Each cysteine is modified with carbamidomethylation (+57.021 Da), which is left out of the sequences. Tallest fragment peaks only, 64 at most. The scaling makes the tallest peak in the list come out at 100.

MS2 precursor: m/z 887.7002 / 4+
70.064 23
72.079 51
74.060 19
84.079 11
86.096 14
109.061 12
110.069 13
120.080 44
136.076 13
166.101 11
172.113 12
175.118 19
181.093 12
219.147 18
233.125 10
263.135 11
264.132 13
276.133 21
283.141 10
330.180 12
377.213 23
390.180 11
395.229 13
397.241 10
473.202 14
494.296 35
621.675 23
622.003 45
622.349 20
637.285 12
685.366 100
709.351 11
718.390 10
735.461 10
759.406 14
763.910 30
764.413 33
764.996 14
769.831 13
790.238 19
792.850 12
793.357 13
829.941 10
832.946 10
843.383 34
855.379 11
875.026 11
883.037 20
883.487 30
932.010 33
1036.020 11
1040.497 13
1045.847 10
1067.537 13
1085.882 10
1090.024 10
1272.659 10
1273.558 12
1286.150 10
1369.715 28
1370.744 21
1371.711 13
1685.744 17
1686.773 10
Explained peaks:
  175.118 y(1) +R
  1272.659 y(10)
  1369.715 y(11) +P
  685.366 y(11)^2
  883.487 y(15)^2
  932.010 y(16)^2 +P
  621.675 y(16)^3
  276.133 b(2) +FQ
  390.180 b(3) +N
  1273.558 b(10)
  637.285 b(10)^2
  792.850 b(13)^2 +PDV
  1685.744 b(14) +T
  843.383 b(14)^2
  1040.497 b(18)^2
  1090.024 b(19)^2 +V
  395.229 internal VTPP
  397.241 internal PSLV
  473.202 internal PPYD
  494.296 internal PPSLV
  70.064 imm(P)
  72.079 imm(V)
  74.060 imm(T)
  86.096 imm(L/I)
  110.069 imm(H)
  120.080 imm(F)
  136.076 imm(Y)
  793.357 b(13)^2 13C
Call: FQNPEEHPFFPDVTPPSLVPPYDYPLVLHR
P(correct): 0.90
Alternative assignments: n/a
Formula: C170H239N39O45; Calculated mass: 3546.7612 Da; Precursor mass error: +2.9 ppm; Explained intensity: 55%; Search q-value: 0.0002; Precursor neutral mass: 3546.772 Da; Order taken from the database: F1-Q2, P4-F10, P11-V13, P16-L18, P21-H29

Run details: The sample was obtained from Morus alba. Sample details: material: suspension culture cells; extract: total protein, phenol extraction, tryptic digest. The proteins underwent trypsin digestion. Recorded with CID fragmentation (instrument: 6550 iFunnel Q-TOF LC/MS).